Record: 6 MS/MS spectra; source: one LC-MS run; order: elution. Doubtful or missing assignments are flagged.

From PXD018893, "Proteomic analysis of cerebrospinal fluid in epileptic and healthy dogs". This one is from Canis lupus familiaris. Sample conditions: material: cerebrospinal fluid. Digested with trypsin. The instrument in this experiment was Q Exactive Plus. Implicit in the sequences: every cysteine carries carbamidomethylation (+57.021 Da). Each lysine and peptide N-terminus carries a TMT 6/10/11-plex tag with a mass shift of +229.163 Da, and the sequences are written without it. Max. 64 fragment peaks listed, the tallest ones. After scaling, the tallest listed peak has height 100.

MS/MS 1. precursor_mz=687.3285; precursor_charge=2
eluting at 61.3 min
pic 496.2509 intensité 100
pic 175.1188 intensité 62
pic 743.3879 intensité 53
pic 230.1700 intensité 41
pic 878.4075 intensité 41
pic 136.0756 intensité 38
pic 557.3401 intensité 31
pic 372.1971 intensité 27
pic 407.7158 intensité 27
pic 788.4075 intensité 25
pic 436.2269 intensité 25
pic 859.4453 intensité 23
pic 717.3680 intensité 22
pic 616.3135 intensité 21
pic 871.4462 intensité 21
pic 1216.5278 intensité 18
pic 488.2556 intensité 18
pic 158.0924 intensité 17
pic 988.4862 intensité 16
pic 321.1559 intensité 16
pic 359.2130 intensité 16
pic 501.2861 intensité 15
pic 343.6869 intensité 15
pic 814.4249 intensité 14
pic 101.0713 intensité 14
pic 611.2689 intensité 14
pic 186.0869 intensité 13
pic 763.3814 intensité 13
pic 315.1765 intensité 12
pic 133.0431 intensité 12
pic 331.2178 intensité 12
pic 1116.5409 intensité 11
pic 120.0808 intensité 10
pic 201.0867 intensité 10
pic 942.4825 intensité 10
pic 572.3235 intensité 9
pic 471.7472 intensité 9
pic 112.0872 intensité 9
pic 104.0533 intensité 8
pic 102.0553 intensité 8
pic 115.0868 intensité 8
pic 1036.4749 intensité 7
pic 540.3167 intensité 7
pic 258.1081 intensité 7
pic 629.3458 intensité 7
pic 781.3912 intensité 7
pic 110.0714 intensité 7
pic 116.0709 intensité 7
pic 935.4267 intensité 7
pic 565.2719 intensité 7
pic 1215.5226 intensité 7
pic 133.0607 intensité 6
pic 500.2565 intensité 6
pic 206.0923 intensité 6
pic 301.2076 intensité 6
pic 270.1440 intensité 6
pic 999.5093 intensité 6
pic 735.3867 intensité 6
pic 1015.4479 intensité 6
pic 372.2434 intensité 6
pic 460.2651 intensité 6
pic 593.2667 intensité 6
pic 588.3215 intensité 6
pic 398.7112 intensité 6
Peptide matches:
  EQ[Deamidated]QFN[Deamidated]GTYR, secure, 98%
Error: -2.7 ppm
Fragment annotation: 101.0713 -> Q immonium, 102.0553 -> E immonium, 112.0872 -> R-NH3 immonium, 120.0808 -> F immonium, 136.0756 -> Y immonium, 158.0924 -> y1-NH3, 175.1188 -> y1, 230.1700 -> whole tag, 258.1081 -> internal-Q[Deamidated]Q, 321.1559 -> y2-NH3, 331.2178 -> a1, 359.2130 -> b1, 460.2651 -> a2, 488.2556 -> b2, 496.2509 -> y4, 588.3215 -> a3, 593.2667 -> y5-H2O, 616.3135 -> b3, 735.3867 -> a4, 763.3814 -> b4, 878.4075 -> b5, 935.4267 -> b6, 1015.4479 -> y8, 1036.4749 -> b7

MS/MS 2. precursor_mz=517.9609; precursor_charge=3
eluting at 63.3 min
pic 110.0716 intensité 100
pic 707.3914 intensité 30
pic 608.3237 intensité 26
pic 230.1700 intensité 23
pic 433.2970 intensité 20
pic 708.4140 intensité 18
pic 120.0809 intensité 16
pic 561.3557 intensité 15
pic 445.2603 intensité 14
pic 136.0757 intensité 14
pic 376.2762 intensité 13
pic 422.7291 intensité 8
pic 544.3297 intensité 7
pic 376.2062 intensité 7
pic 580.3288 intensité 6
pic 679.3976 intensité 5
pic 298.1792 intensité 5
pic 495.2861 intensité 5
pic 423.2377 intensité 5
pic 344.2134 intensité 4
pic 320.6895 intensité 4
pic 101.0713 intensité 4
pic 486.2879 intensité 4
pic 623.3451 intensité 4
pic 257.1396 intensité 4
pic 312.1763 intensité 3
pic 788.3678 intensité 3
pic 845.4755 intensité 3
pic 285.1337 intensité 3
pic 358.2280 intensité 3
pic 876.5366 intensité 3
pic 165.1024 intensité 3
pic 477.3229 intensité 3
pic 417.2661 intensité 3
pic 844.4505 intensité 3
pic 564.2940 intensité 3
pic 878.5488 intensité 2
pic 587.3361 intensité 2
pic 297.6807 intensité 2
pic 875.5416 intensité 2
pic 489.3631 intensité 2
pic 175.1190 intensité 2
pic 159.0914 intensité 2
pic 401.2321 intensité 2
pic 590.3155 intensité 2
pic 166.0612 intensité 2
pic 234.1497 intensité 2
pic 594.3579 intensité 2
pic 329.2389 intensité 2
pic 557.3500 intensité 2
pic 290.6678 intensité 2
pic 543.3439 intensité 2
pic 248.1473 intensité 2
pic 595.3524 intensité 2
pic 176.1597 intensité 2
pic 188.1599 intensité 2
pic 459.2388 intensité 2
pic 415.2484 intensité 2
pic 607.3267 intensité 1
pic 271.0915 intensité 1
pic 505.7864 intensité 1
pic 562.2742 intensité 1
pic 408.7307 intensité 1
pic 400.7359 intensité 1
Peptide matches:
  NTYVHFQGK, secure, 99%
Error: -0.2 ppm
Peptide ends: one end was not made by the enzyme
Fragment annotation: 101.0713 -> Q immonium, 110.0716 -> H immonium, 120.0809 -> F immonium, 136.0757 -> Y immonium, 230.1700 -> whole tag, 257.1396 -> internal-HF-CO, 285.1337 -> internal-HF, 344.2134 -> b1, 376.2762 -> y1, 417.2661 -> a2, 422.7291 -> b5^2, 433.2970 -> y2, 445.2603 -> b2, 543.3439 -> y3-H2O, 544.3297 -> y3-NH3, 561.3557 -> y3, 580.3288 -> a3, 590.3155 -> b3-H2O, 608.3237 -> b3, 679.3976 -> a4, 707.3914 -> b4, 844.4505 -> b5, 845.4755 -> y5

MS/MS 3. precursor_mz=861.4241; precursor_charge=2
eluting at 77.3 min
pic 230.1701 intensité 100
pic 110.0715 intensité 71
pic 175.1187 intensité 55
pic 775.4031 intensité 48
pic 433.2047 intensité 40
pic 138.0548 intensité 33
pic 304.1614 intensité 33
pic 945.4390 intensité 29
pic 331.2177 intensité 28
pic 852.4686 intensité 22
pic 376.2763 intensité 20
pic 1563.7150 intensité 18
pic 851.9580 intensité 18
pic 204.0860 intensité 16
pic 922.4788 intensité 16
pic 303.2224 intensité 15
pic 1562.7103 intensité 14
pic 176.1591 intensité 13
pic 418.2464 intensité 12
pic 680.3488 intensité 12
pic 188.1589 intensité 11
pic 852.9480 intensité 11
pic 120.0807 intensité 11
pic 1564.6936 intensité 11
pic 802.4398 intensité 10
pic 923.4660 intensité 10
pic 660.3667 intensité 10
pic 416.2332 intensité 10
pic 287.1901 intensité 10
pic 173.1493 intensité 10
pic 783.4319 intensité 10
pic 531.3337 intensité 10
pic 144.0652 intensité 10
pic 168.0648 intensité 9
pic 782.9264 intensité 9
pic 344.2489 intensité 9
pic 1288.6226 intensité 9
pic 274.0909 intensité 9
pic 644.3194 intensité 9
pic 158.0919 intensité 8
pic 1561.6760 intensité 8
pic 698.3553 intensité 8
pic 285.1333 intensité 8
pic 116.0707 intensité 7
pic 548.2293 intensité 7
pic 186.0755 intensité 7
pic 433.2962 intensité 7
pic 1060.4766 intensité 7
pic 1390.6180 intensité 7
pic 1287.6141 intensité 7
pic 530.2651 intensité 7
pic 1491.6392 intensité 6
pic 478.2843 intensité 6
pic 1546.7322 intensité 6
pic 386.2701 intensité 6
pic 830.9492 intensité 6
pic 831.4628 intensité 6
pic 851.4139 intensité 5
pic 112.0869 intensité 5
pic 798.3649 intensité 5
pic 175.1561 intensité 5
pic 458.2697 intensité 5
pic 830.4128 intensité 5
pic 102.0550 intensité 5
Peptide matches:
  TSLEDFHLDEER with an M+2 precursor, secure, 99%
Fragment annotation: 102.0550 -> E immonium, 110.0715 -> H immonium, 112.0869 -> R-NH3 immonium, 120.0807 -> F immonium, 158.0919 -> y1-NH3, 175.1187 -> y1, 230.1701 -> whole tag, 285.1333 -> internal-FH, 303.2224 -> a1, 304.1614 -> y2, 331.2177 -> b1, 418.2464 -> b2, 433.2047 -> y3, 530.2651 -> b7^2, 531.3337 -> b3, 548.2293 -> y4, 644.3194 -> b9^2, 660.3667 -> b4, 775.4031 -> b5, 798.3649 -> y6, 851.4139 -> precursor-H2O^2, 922.4788 -> b6, 945.4390 -> y7, 1060.4766 -> y8

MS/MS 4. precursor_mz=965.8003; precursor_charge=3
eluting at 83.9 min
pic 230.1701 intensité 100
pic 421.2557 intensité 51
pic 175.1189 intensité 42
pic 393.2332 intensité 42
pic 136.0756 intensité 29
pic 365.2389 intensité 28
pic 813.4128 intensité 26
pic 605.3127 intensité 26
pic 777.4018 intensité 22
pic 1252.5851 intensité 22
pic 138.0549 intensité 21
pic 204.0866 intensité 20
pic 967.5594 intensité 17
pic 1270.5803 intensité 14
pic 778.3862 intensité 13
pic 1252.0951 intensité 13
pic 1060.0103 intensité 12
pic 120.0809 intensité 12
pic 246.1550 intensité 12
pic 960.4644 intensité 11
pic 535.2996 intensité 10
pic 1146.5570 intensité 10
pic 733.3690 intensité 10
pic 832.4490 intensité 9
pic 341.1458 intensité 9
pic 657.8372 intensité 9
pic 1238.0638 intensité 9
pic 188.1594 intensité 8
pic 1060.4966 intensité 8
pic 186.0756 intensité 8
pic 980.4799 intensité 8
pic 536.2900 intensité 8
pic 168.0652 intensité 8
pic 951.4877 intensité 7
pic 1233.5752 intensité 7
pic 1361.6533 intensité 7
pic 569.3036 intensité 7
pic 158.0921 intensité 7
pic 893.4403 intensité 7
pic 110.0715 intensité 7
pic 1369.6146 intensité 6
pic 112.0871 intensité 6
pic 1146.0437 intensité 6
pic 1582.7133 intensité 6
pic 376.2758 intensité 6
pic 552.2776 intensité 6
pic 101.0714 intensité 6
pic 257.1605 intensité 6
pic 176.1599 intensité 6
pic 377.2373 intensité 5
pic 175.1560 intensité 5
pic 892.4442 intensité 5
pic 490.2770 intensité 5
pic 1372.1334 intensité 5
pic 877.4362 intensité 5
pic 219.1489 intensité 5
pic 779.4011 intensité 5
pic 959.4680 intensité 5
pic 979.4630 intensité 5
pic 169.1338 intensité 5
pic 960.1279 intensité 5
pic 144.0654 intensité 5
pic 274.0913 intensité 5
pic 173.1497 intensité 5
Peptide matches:
  YPDQVYYRPVDQYSN[Deamidated]QNNFVR, uncertain, 60%
  YPDQVYYRPVDQYSNQNN[Deamidated]FVR, outside chance, 30%
The fragments leave the site open.
Fragment annotation (best match): 101.0714 -> Q immonium, 112.0871 -> R-NH3 immonium, 120.0809 -> F immonium, 136.0756 -> Y immonium, 158.0921 -> y1-NH3, 175.1189 -> y1, 230.1701 -> whole tag, 257.1605 -> y2-NH3, 341.1458 -> internal-PDQ, 365.2389 -> a1, 393.2332 -> b1, 421.2557 -> y3, 535.2996 -> y4, 605.3127 -> b3, 657.8372 -> b8^2, 733.3690 -> b4, 777.4018 -> y6, 813.4128 -> b11^2, 832.4490 -> b5, 877.4362 -> b12^2, 960.1279 -> precursor-NH3^3, 960.4644 -> precursor-NH3^3 isotope, 979.4630 -> y8, 1060.0103 -> b15^2, 1146.0437 -> y18^2, 1238.0638 -> b18^2, 1252.0951 -> y20^2, 1252.5851 -> y10-H2O, 1270.5803 -> y10

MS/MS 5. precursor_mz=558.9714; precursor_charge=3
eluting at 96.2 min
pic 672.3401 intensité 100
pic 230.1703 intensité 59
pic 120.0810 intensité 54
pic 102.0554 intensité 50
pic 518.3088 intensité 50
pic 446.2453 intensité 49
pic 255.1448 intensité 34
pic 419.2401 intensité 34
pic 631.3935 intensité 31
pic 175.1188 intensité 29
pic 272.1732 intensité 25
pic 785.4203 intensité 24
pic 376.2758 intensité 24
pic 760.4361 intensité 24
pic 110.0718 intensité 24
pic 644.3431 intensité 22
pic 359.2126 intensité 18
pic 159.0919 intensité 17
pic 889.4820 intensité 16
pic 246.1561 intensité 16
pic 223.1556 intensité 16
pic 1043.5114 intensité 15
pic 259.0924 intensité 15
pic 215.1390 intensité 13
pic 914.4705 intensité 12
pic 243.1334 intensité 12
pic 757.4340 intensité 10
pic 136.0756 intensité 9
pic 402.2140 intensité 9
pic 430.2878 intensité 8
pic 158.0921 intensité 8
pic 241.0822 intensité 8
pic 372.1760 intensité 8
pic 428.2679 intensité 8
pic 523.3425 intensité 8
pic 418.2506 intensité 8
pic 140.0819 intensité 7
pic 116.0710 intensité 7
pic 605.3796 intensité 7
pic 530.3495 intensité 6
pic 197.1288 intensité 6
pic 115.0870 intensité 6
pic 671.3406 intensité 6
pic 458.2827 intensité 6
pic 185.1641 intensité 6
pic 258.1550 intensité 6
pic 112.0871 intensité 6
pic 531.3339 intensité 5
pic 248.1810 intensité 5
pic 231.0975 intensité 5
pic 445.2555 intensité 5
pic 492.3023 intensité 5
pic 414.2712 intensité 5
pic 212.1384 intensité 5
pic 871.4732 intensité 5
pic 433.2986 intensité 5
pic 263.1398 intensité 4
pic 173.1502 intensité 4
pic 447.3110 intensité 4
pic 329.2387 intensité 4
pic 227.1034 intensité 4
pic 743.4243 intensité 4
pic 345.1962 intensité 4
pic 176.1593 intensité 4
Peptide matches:
  ESPEIEEIVFPR with an M+1 precursor, secure, 99%
Fragment annotation: 102.0554 -> E immonium, 112.0871 -> R-NH3 immonium, 120.0810 -> F immonium, 158.0921 -> y1-NH3, 175.1188 -> y1, 215.1390 -> internal-EI-CO, 227.1034 -> internal-PE, 230.1703 -> whole tag, 231.0975 -> internal-EE-CO, 241.0822 -> internal-EE-H2O, 243.1334 -> internal-EI, 255.1448 -> y2-NH3, 259.0924 -> internal-EE, 272.1732 -> y2, 359.2126 -> b1, 372.1760 -> internal-EIE, 402.2140 -> y3-NH3, 418.2506 -> a2, 419.2401 -> y3, 446.2453 -> b2, 518.3088 -> y4, 631.3935 -> y5, 644.3431 -> a4, 672.3401 -> b4, 757.4340 -> a5, 760.4361 -> y6, 785.4203 -> b5, 871.4732 -> y7-H2O, 889.4820 -> y7, 914.4705 -> b6, 1043.5114 -> b7

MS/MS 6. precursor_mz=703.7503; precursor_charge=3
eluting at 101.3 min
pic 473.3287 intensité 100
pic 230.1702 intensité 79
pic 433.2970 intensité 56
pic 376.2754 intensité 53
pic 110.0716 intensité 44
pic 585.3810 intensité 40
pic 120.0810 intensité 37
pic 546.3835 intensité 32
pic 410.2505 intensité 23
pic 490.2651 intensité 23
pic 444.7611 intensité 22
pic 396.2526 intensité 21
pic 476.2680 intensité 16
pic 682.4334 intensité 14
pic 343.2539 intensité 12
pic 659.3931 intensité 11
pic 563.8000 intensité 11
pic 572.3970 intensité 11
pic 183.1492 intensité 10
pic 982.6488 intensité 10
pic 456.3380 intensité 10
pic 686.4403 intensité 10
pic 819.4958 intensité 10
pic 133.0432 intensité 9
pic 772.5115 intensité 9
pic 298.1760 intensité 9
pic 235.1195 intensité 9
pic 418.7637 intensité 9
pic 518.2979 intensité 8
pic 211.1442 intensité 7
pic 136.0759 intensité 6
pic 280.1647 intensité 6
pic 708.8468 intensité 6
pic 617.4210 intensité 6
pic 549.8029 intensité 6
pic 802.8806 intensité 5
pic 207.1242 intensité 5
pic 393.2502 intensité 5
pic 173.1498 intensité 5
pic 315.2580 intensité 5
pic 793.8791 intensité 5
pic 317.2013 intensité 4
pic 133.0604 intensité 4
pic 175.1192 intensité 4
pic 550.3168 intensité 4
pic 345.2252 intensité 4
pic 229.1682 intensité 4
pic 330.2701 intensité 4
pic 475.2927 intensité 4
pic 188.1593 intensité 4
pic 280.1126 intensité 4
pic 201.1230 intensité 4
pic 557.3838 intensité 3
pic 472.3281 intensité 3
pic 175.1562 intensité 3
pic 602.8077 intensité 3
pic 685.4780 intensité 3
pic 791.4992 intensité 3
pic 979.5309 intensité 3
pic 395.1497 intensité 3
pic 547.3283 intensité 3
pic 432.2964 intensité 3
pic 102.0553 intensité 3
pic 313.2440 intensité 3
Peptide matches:
  LIEPHCFPLSLVPK with an M+1 precursor, secure, 99%
Fragment annotation: 102.0553 -> E immonium, 110.0716 -> H immonium, 120.0810 -> F immonium, 133.0432 -> C(cam) immonium, 183.1492 -> internal-PL-CO, 201.1230 -> internal-LS, 207.1242 -> internal-PH-CO, 211.1442 -> internal-PL, 230.1702 -> whole tag, 235.1195 -> internal-PH, 280.1647 -> internal-PLS-H2O, 298.1760 -> internal-PLS, 315.2580 -> a1, 343.2539 -> b1, 376.2754 -> y1, 395.1497 -> internal-PHC, 410.2505 -> b5^2, 456.3380 -> b2, 473.3287 -> y2, 490.2651 -> b6^2, 557.3838 -> a3, 563.8000 -> b7^2, 572.3970 -> y3, 585.3810 -> b3, 682.4334 -> b4, 685.4780 -> y4, 772.5115 -> y5, 791.4992 -> a5, 819.4958 -> b5, 979.5309 -> b6, 982.6488 -> y7